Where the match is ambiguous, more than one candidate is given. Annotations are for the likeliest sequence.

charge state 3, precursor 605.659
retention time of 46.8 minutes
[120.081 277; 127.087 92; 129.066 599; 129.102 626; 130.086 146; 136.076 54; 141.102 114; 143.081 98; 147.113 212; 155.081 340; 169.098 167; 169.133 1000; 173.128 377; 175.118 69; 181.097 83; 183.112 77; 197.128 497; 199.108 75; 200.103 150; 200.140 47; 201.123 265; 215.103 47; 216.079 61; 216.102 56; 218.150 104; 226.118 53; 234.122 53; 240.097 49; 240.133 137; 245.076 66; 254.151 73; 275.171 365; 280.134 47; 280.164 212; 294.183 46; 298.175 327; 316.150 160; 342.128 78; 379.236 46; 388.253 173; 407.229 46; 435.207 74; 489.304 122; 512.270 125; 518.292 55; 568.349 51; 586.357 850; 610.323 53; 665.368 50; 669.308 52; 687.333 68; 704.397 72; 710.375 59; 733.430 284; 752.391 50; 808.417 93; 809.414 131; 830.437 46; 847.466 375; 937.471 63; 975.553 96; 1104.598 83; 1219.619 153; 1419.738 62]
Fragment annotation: 147.113 [y1], 218.150 [y2], 275.171 [y3], 388.253 [y4], 489.304 [y5], 586.357 [y6], 733.430 [y7], 847.466 [y8], 975.553 [y9], 1104.598 [y10], 1219.619 [y11], 610.323 [y11^2+], 1419.738 [y13], 710.375 [y13^2+], 129.066 [b2], 200.103 [b3], 129.102 [y1-H2O], 130.086 [y1-NH3], 200.140 [y2-H2O], 201.123 [y2-NH3], 568.349 [y6-H2O], 830.437 [y8-NH3], 141.102 [internal-AP-CO], 143.081 [internal-AA], 169.098 [internal-AP], 169.133 [internal-PV-CO], 181.097 [internal-PT-H2O], 197.128 [internal-PV], 199.108 [internal-PT], 215.103 [internal-VD], 240.133 [internal-AAP], 245.076 [internal-DE], 280.164 [internal-PVT-H2O], 298.175 [internal-PVT], 316.150 [internal-TVD], 512.270 [internal-PVTVD], 120.081 [immonium F]
Best hit: GAAPVTVDEKNFPTLGAK
Est. probability: 99%
Modifications: none | Elemental formula: C81H131N21O26 | Backbone bonds with an ion: 14 of 17 | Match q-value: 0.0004 | Residues the ladder does not order: G1-A2, P4-V5, T6-V7

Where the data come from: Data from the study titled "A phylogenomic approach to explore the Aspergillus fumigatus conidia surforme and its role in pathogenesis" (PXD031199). Conditions of this sample: material: conidial surface peptides (trypsin shaving); medium: potato dextrose agar. Proteins were proteolysed with trypsin. The instrument in this experiment was Q Exactive HF.